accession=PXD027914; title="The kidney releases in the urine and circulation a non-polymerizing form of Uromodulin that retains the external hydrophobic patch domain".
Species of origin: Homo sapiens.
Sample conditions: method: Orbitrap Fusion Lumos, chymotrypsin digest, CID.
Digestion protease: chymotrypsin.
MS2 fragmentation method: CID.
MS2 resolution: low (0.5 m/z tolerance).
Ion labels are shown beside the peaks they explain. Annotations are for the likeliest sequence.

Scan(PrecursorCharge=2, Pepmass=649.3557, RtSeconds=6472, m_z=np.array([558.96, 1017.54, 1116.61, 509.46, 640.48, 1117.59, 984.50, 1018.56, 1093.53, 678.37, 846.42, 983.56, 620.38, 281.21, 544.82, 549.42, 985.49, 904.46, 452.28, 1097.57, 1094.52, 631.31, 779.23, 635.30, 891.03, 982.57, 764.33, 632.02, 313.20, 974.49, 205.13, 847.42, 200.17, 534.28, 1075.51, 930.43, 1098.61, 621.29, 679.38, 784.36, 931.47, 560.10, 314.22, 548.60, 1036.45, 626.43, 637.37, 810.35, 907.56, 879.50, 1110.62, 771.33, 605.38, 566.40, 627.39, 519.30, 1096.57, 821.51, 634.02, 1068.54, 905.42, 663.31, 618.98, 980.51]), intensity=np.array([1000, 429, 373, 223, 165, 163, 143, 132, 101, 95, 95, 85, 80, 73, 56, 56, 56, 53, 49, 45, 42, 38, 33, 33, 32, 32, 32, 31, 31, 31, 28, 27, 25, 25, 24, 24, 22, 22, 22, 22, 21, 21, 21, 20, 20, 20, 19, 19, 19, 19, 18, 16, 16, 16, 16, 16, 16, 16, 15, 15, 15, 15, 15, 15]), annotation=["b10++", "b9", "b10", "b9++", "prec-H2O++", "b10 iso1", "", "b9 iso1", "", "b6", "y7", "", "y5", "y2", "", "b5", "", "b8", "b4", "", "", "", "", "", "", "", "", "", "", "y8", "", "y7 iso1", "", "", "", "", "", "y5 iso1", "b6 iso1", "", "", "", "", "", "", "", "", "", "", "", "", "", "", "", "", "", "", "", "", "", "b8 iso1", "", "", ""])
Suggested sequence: (-17.03)-QVLKPEPELVY - very strong
Modifications: cyclisation to pyroglutamate on the N-terminus
Formula: C62H96N12O18
Mass error: +0.2 ppm
Intensity explained: 69%
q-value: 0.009
Organism: Homo sapiens
Measured neutral mass: 1296.697 Da